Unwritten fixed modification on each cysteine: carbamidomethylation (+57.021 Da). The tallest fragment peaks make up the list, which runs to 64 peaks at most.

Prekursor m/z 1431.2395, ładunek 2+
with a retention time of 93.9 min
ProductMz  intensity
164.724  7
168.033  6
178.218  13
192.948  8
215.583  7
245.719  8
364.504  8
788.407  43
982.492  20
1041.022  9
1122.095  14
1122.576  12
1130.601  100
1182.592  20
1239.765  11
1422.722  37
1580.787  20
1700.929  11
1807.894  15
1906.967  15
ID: MLEIDPQKVNINGGAVSLGHPIGMSGAR - fairly high, 90%
Theoretical neutral mass: 2860.4688 Da
From protein: Acetyl-CoA acetyltransferase, mitochondrial (ACAT1, P24752)
Organism: Homo sapiens
Neutral mass: 2860.464 Da
Stretches of unproven order: M1-D5, P6-K8, N10-A15, S17-L18, G19-H20, P21-R28
Peak labels:
y(8) 788.407
y(10) +GH 982.492
y(12) +SL 1182.592
y(19) 1807.894
y(20) +V 1906.967
y(23)^2+ +PQK 1130.601
b(15) 1580.787
y(23)-NH3^2+ 1122.095
p-NH3^2+ 1422.722

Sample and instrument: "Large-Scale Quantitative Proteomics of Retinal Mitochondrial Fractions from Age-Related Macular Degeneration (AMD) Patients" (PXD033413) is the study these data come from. Organism(s): Homo sapiens. Sample conditions: material: retinal pigment epithelium, organelle-enriched fraction; clinical group: early AMD (Minnesota Grading System stage 2). Peptides were generated by digestion with trypsin. The instrument was Orbitrap Fusion Lumos.